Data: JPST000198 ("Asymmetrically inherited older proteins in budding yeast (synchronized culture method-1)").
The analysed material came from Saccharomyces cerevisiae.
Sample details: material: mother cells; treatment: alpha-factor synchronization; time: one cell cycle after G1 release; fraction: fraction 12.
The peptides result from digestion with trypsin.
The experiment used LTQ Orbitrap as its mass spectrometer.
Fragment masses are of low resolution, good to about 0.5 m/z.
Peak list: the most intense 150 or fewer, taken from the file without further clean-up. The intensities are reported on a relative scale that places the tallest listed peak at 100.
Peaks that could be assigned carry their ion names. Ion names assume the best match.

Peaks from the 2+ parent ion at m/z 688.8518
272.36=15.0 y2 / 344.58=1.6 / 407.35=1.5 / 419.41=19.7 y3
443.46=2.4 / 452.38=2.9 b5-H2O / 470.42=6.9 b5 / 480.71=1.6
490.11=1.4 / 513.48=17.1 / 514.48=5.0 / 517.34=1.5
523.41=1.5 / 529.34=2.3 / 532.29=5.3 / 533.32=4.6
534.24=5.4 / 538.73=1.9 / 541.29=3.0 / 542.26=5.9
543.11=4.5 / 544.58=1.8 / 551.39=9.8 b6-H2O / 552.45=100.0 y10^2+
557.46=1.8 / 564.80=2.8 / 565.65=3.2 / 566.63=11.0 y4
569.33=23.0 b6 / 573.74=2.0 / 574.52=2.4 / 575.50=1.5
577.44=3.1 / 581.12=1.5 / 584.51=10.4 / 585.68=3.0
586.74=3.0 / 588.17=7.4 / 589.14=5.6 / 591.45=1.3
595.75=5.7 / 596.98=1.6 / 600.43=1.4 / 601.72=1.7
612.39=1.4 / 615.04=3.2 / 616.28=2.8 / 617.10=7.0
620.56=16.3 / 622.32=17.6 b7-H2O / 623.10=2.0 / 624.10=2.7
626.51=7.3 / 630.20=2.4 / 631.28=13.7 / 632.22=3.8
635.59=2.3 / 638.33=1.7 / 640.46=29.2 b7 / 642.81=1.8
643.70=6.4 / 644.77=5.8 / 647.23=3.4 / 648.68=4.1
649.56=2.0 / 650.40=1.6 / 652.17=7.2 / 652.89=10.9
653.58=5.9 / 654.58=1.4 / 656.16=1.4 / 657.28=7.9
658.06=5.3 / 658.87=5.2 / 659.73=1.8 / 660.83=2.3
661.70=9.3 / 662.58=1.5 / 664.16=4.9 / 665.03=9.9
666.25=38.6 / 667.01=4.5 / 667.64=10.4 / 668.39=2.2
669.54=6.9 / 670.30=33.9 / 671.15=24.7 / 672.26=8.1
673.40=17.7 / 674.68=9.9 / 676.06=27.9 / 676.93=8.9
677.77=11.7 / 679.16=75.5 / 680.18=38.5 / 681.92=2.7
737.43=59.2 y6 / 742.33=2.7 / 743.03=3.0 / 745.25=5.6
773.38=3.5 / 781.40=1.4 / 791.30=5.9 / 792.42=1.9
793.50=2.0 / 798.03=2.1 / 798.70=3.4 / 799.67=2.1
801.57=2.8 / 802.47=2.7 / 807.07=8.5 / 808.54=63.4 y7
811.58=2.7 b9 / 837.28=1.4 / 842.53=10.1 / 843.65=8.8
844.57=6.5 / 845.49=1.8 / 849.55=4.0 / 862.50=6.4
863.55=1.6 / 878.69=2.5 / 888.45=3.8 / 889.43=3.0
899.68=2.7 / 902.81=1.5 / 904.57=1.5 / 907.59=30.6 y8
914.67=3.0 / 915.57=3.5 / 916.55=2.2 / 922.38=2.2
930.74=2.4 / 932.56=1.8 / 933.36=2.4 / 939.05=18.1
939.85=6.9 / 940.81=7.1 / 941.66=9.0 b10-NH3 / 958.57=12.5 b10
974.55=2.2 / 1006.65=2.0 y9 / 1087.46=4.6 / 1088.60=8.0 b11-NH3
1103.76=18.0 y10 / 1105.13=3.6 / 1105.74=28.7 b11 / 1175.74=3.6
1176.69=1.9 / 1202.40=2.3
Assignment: GSEPVVAGNFFPR [0.99]
Precursor mass error: +0.4 ppm
Intensity explained: 37%
Bond coverage: 8 of 12
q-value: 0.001
Species: Saccharomyces cerevisiae
Precursor neutral mass: 1375.689 Da
Order taken from the database: G1-E3, G8-N9, P12-R13